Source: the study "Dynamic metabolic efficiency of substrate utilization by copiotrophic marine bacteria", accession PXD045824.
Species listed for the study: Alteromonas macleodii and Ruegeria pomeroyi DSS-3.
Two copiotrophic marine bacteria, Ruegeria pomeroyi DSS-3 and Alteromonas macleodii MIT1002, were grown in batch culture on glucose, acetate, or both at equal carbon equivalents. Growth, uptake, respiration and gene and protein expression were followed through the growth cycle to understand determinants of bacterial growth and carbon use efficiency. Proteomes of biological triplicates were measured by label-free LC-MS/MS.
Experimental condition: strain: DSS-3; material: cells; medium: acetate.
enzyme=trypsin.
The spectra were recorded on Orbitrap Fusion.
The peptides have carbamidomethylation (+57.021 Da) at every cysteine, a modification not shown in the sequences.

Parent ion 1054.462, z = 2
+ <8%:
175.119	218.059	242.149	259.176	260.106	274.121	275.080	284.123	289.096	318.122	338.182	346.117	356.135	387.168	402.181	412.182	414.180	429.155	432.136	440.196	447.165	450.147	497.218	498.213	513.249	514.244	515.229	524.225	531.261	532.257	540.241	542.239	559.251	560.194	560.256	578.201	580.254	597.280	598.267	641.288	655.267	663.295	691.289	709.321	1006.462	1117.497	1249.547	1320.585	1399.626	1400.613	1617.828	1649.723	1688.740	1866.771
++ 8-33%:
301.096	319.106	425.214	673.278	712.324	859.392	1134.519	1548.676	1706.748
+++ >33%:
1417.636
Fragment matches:
* 175.12 = y1
* 218.06 = int(CG)
* 242.15 = b3
* 274.12 = int(LC)
* 284.12 = int(PAD)
* 301.10 = int(CGT-H2O)
* 319.11 = int(CGT)
* 338.18 = y2
* 387.17 = int(GTMP)
* 402.18 = b4
* 412.18 = int(PADQ)
* 425.21 = y3
* 450.15 = int(CGTM)
* 540.24 = y4
* 542.24 = b6-H2O
* 559.25 = y9-NH3++
* 641.29 = y5
* 663.30 = a7
* 673.28 = b7-H2O
* 691.29 = b7
* 709.32 = y12++
* 712.32 = y6
* 1006.46 = y8
* 1117.50 = y9-NH3
* 1134.52 = y9
* 1320.59 = y11
* 1399.63 = y12-H2O
* 1400.61 = y12-NH3
* 1417.64 = y12
* 1548.68 = y13
* 1649.72 = y14
* 1688.74 = y15-H2O
* 1706.75 = y15
* 1866.77 = y16
What it could be: {"GALCGTMPADQFFATDSYR": 0.99}
Elemental formula: C91H134N24O30S2
Theoretical neutral mass: 2106.9139 Da
Bonds covered: 14 of 18
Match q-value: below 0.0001
Species: Ruegeria pomeroyi
Precursor neutral mass: 2106.909 Da
Stretches of unproven order: G1-L3, A9-D10